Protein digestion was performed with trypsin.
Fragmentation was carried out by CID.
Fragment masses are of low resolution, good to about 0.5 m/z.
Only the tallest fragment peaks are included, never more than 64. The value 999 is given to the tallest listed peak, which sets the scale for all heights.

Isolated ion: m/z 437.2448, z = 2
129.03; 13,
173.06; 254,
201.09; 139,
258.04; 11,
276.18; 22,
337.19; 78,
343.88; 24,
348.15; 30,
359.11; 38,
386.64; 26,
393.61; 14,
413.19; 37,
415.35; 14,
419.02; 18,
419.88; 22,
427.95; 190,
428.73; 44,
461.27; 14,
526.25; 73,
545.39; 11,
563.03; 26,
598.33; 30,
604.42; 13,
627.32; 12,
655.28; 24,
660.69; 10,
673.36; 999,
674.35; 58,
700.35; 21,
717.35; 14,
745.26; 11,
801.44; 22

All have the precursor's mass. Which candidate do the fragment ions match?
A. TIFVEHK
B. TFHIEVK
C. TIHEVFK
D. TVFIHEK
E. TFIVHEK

D. Compare the matched b and y ions: 3 for A, 1 for B, 2 for C, 10 for D and 5 for E.

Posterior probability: 0.99
Ion assignments: 173.06 a2, 201.09 b2, 276.18 y2, 337.19 y5^2, 348.15 b3, 386.64 y6^2, 413.19 y3, 427.95 prec-H2O^2, 461.27 b4, 526.25 y4, 598.33 b5, 655.28 y5-H2O, 673.36 y5, 674.35 y5+i